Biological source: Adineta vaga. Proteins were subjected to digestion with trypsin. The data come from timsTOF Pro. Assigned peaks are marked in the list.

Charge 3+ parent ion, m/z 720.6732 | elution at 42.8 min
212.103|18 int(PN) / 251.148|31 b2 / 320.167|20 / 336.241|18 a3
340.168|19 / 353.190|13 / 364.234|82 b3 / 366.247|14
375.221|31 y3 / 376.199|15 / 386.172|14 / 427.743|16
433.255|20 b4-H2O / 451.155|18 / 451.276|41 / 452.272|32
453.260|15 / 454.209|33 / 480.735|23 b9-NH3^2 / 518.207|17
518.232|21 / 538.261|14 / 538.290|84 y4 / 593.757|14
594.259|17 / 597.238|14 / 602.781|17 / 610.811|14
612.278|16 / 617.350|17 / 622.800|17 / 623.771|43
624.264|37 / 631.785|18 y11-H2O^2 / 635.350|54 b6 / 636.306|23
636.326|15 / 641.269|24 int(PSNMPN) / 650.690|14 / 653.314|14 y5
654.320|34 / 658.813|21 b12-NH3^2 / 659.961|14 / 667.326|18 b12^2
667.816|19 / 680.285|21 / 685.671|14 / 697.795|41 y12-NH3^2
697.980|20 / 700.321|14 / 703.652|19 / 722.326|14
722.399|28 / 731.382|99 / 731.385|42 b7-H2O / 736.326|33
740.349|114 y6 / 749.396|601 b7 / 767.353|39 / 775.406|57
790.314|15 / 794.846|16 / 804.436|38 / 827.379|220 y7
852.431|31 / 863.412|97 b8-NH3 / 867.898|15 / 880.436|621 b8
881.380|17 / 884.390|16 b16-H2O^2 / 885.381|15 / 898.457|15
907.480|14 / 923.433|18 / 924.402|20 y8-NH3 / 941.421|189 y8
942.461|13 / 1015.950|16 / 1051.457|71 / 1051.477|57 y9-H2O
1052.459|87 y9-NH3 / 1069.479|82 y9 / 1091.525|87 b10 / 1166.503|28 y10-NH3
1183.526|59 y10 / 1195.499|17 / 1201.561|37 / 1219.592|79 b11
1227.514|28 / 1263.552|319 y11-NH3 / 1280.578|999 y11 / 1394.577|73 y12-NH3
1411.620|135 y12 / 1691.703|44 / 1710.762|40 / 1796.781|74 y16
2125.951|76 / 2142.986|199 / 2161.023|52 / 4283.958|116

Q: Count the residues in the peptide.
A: A total of 19 residues.

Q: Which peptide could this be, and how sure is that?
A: LHISPSNMPNQNSSDYLDK (0.99)

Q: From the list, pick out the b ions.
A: b2, b3, b6, b7, b8, b10, b11 and b12.

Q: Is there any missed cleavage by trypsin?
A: Zero.

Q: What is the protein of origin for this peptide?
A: Histone deacetylase (EDS130_LOCUS14420, A0A814GAN2, Adineta ricciae), residues 348 to 366 (other genes whose proteins hold it: 1).

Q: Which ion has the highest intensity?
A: For m/z 1280.578, the assignment is y11: the last 11 residues (PNQNSSDYLDK), charge 1+.